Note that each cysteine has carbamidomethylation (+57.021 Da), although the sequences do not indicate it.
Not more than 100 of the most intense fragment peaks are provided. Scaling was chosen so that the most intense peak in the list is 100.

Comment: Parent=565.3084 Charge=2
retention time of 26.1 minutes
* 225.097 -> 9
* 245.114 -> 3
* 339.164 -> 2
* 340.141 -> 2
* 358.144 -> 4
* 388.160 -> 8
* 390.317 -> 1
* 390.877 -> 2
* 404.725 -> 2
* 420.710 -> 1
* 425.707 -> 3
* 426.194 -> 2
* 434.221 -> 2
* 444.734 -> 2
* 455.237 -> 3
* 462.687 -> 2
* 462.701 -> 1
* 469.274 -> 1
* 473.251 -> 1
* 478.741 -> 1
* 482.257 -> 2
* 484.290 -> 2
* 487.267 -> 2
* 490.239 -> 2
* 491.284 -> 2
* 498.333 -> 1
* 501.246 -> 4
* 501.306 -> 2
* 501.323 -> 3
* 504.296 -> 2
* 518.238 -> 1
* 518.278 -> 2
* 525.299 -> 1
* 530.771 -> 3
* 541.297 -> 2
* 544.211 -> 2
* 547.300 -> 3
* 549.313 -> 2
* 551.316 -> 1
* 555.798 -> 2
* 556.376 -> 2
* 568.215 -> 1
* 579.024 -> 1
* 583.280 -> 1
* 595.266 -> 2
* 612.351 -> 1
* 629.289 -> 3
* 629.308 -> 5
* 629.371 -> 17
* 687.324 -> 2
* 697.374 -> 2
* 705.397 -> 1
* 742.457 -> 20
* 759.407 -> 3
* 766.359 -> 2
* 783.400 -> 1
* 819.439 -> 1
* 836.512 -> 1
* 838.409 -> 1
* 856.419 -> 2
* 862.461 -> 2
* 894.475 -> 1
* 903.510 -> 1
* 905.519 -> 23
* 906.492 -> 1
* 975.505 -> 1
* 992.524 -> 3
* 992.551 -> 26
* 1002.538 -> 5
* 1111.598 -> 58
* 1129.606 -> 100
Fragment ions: y4 = 501.31, y5 = 629.37, y6 = 742.46, y7 = 905.52, y8 = 992.55, b2 = 225.10, b3 = 388.16, b4 = 501.25, b5 = 629.31, b7 = 856.42, y4-NH3 = 484.29, y5-NH3 = 612.35, b7-H2O = 838.41, a4 = 473.25, precursor = 1129.61, int. IQLN = 469.27
Peptide: HSYIQLNVR [99%]
Formula: C50H80N16O14; Monoisotopic mass: 1128.6040 Da; Explained intensity: 58%; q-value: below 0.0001; Source protein: TonB-dependent receptor (CCNA_00615, A0A0H3C5V2); Taxon: Caulobacter vibrioides; Observed mass: 1128.602 Da; Order not fixed by the main ion series: L6-N7, V8-R9

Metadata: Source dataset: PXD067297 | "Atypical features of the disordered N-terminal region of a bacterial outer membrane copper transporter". This sample is of Caulobacter vibrioides NA1000 origin. Experimental condition: strain: NA1000; medium: PYE. Proteolytic enzyme: trypsin. The measurements were made on timsTOF Pro.